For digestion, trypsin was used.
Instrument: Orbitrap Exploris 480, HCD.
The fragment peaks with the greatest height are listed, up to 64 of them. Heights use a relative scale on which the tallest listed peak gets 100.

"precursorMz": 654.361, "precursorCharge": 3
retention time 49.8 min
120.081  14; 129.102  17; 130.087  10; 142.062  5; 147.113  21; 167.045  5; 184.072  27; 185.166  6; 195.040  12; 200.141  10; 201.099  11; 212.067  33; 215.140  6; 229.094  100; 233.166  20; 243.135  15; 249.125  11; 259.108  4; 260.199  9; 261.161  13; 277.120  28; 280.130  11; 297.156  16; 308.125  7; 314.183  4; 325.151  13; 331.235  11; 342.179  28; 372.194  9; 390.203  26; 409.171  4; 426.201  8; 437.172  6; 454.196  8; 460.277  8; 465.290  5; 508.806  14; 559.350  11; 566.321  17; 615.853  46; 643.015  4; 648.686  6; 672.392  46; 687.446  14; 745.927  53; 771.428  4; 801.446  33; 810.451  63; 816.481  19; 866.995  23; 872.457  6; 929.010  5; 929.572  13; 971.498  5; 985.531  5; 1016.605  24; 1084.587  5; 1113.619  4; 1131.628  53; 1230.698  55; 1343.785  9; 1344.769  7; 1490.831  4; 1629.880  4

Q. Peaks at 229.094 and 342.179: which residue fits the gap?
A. Measured gap 113.085 versus residue mass 113.084: a match to leucine or isoleucine (L/I).

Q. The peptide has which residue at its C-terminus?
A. Lysine [K].

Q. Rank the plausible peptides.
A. NNIEFIVDSLEKVEALK
Confidence: very strong, 99%
Other candidates: none

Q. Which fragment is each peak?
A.
| m/z | ion |
|---|---|
| 120.081 | immonium F |
| 129.102 | y1-H2O |
| 130.087 | y1-NH3 |
| 147.113 | y1 |
| 201.099 | a2 |
| 212.067 | b2-NH3 |
| 215.140 | internal-IE-CO |
| 229.094 | b2 |
| 233.166 | internal-FI-CO |
| 243.135 | internal-IE |
| 249.125 | internal-EF-CO |
| 259.108 | internal-EF-H2O |
| 260.199 | y2 |
| 261.161 | internal-FI |
| 277.120 | internal-EF |
| 314.183 | a3 |
| 325.151 | b3-NH3 |
| 331.235 | y3 |
| 342.179 | b3 |
| 372.194 | internal-IEF-H2O |
| 390.203 | internal-IEF |
| 454.196 | b4-NH3 |
| 460.277 | y4 |
| 465.290 | y8 2+ |
| 508.806 | y9 2+ |
| 559.350 | y5 |
| 566.321 | y10 2+ |
| 615.853 | y11 2+ |
| 648.686 | parent-NH3 3+ |
| 672.392 | y12 2+ |
| 687.446 | y6 |
| 745.927 | y13 2+ |
| 801.446 | y14-H2O 2+ |
| 810.451 | y14 2+ |
| 816.481 | y7 |
| 866.995 | y15 2+ |
| 929.572 | y8 |
| 1016.605 | y9 |
| 1113.619 | y10-H2O |
| 1131.628 | y10 |
| 1230.698 | y11 |
| 1343.785 | y12 |
| 1490.831 | y13 |

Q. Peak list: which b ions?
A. b2 and b3.

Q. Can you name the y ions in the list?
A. y1, y2, y3, y4, y5, y6, y7, y8, y9, y10, y11, y12, y13, y14 and y15.

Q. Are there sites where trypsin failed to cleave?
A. 1 found, after K12.